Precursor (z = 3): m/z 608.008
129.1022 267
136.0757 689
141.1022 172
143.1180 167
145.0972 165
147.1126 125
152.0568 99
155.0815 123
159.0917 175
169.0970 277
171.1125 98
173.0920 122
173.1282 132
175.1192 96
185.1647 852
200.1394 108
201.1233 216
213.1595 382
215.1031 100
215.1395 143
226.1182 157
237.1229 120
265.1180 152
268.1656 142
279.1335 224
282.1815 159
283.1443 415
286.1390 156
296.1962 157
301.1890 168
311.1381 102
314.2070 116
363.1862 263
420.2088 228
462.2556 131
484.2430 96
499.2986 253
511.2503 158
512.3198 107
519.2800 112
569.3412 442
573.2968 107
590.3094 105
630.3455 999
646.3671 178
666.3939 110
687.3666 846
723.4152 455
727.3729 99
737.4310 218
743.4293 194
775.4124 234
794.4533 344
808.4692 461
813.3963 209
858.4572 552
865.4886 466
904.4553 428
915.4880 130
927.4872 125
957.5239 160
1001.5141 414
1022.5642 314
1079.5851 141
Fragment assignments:
y1+ +K 147.1126
y3+ +SE 363.1862
y4+ +V 462.2556
y6+ +PA 630.3455
y7+ +L 743.4293
y8+ +D 858.4572
y9+ +V 957.5239
b5+ 569.3412
b6+ +P 666.3939
b7+ +G 723.4152
b8+ +A 794.4533
b9+ +A 865.4886
b11+ +VD 1079.5851
y1-H2O+ 129.1022
y3-H2O++ 173.0920
b2-NH3+ 226.1182
internal-LPG 268.1656
internal-LPA 282.1815
internal-AVD 286.1390
internal-PAVSE 484.2430
internal-PGAAVD 511.2503
Shortlist: {"[Carbamidomethyl]-KGVNLPGAAVDLPAVSEK": "doubtful", "K[Carbamidomethyl]GVNLPGAAVDLPAVSEK": "doubtful"}
Localization is not certain.

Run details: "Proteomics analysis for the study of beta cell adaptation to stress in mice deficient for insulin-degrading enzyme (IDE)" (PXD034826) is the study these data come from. The sample under study is from Mus musculus. Experimental condition: strain: NOD; material: pancreatic islets. The enzyme used for digestion was trypsin. The data come from timsTOF. The software merged each recognised isotope cluster into one peak at charge 1.